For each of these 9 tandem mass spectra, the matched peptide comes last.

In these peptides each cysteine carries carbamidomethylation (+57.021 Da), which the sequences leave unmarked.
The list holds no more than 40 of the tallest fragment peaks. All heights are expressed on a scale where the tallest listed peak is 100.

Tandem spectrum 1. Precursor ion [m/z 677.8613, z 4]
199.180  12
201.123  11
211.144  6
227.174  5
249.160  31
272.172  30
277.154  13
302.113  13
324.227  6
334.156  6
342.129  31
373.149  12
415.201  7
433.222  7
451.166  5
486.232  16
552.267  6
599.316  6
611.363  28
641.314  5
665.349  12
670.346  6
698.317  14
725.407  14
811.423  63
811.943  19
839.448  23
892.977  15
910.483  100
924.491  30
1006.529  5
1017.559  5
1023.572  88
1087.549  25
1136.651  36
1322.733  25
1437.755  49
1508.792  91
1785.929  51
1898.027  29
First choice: MKPEDPILYLADWLIANNPNKPR (99%)
Explained peaks:
y(2) 272.172
y(5) 611.363
y(6) 725.407
y(7) 839.448
y(8) 910.483
y(9) 1023.572
y(10) 1136.651
y(11) 1322.733
y(12) 1437.755
y(13) 1508.792
y(15)++ 892.977
y(16) 1898.027
b(4) 486.232
b(6) 698.317
b(8) 924.491
b(9) 1087.549
int(IL-CO) 199.180
int(PI) 211.144
int(IL) 227.174
int(LY-CO) 249.160
int(LY) 277.154
int(DW) 302.113
int(PIL) 324.227
int(PED) 342.129
int(ADW) 373.149
int(PEDPI) 552.267
int(PEDPIL) 665.349

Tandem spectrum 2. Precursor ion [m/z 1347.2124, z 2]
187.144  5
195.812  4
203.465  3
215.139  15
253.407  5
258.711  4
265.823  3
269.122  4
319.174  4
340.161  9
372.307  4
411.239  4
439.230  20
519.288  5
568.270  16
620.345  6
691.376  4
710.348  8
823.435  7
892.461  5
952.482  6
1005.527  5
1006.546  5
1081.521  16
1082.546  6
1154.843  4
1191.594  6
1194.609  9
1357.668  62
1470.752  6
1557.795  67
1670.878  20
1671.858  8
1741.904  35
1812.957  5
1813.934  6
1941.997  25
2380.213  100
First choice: TLVPGGGAVEAALSIYLENFATSLGSR (99%)
Explained peaks:
y(3) 319.174
y(5) 519.288
y(6) 620.345
y(7) 691.376
y(9) 952.482
y(10) 1081.521
y(11) 1194.609
y(12) 1357.668
y(13) 1470.752
y(14) 1557.795
y(15) 1670.878
y(17) 1812.957
y(18) 1941.997
y(24) 2380.213
b(2) 215.139
b(18) 1741.904
b(12)-H2O 1005.527
a(2) 187.144
int(PGGG) 269.122
int(PGGGA) 340.161
int(PGGGAV) 439.230

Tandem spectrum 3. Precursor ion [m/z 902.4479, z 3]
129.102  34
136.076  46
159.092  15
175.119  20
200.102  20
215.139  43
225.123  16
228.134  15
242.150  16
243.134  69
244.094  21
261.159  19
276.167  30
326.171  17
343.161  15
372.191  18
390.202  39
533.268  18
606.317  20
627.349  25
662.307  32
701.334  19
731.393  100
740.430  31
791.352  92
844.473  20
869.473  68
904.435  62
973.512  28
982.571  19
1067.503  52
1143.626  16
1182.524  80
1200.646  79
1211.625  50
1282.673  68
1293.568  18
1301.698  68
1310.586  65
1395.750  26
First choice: IRDIELELNDALQDYIEEQETR (99%)
Explained peaks:
y(1) 175.119
y(2) 276.167
y(4) 533.268
y(5) 662.307
y(6) 791.352
y(7) 904.435
y(8) 1067.503
y(9) 1182.524
y(10) 1310.586
b(5) 627.349
b(6) 740.430
b(7) 869.473
b(10) 1211.625
b(10)++ 606.317
b(11) 1282.673
b(12) 1395.750
y(10)-NH3 1293.568
int(IE-CO) 215.139
int(IE-H2O) 225.123
int(LN) 228.134
int(LQ) 242.150
int(IE) 243.134
int(QD) 244.094
int(LND) 343.161
immonium Y 136.076

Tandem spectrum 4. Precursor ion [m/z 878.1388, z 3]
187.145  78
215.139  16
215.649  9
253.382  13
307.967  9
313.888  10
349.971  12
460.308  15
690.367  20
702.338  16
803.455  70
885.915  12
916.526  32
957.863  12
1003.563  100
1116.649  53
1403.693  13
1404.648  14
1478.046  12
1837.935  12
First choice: TIEEELKTICGEILSLLDDSLIK (90%)
Explained peaks:
y(3)++ 187.145
y(4) 460.308
y(6) 690.367
y(7) 803.455
y(8) 916.526
y(9) 1003.563
y(10) 1116.649
b(2) 215.139
b(12) 1403.693
b(12)++ 702.338

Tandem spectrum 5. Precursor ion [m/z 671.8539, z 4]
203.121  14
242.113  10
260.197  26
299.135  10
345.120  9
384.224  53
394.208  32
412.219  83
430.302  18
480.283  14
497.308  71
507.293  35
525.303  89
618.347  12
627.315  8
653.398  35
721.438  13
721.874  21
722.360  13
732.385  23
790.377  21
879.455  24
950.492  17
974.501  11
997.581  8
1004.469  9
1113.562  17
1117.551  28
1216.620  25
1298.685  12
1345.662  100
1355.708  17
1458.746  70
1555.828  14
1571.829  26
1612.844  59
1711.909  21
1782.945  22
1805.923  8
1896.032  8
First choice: SIHGTQHGWLVELLYAFNSGDLVK (90%)
Explained peaks:
y(6) 618.347
y(7) 732.385
y(8) 879.455
y(9) 950.492
y(10) 1113.562
b(9) 1004.469
b(10) 1117.551
b(11) 1216.620
b(12) 1345.662
b(13) 1458.746
b(14) 1571.829
b(16) 1805.923

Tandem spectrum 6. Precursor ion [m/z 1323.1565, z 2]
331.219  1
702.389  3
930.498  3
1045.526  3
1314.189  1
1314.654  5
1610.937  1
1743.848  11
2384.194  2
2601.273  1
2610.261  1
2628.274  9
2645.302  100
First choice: NFPTLTLDNGAEVLDDLDEIERR (90%)
Explained peaks:
y(2) 331.219
y(5) 702.389
y(7) 930.498
y(8) 1045.526
y(15) 1743.848
y(21) 2384.194
p 2645.302

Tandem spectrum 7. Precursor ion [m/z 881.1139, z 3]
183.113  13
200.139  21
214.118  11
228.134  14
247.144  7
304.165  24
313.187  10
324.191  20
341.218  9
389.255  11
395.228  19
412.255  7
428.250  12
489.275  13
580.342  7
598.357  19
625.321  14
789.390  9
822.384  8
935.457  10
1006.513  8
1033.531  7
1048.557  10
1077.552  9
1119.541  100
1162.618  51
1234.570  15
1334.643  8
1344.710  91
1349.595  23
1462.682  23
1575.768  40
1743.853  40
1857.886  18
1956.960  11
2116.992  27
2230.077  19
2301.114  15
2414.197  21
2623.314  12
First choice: QVLALCVNPALLDDPSFPSDAKDR (99%)
Explained peaks:
y(4) 489.275
y(8) 935.457
y(10) 1119.541
y(11) 1234.570
y(12) 1349.595
y(13) 1462.682
y(14) 1575.768
y(16) 1743.853
y(17) 1857.886
y(18) 1956.960
y(19) 2116.992
y(20) 2230.077
y(21) 2301.114
y(22) 2414.197
b(2) 228.134
b(3) 341.218
b(4) 412.255
b(3)-NH3 324.191
b(4)-NH3 395.228
b(10)-H2O 1048.557
b(11)-NH3 1162.618
a(2) 200.139
int(VN) 214.118
int(PALLDD) 625.321

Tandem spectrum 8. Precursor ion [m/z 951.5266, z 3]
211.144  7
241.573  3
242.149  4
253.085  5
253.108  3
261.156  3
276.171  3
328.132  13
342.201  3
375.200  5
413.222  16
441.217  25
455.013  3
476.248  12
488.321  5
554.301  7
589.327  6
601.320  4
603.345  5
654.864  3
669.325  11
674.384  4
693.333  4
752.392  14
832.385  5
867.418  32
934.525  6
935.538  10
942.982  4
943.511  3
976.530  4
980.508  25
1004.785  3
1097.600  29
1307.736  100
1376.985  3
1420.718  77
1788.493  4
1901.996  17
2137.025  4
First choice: FKYPNVIQAALAASAPIYFIADLSIR (90%)
Explained peaks:
y(4) 488.321
y(5) 603.345
y(6) 674.384
y(9) 1097.600
y(11) 1307.736
b(2) 276.171
b(6)++ 375.200

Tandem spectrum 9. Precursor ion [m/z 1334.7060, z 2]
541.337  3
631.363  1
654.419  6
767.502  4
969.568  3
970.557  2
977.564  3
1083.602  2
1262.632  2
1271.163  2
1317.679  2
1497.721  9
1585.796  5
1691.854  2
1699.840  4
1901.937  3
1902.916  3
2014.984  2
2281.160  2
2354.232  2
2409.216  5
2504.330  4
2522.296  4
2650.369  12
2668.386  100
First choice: KADLLIISDNPHQMDAFKLEEIK (90%)
Explained peaks:
y(5) 631.363
y(8) 977.564
y(13) 1585.796
y(14) 1699.840
y(16) 1901.937
y(17) 2014.984
y(20) 2354.232
b(5) 541.337
b(6) 654.419
b(7) 767.502
b(9) 969.568
b(10) 1083.602
b(15) 1691.854
b(21) 2409.216
b(22) 2522.296
b(22)-H2O 2504.330
p 2668.386

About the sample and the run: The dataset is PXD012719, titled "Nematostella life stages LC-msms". Sample organism: Nematostella vectensis. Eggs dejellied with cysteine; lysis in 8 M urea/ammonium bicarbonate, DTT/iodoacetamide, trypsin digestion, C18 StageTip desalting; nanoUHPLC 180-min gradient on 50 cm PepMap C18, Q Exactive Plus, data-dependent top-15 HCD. Digestion: trypsin. Fragments with a clear isotope pattern were recalculated as singly charged ions.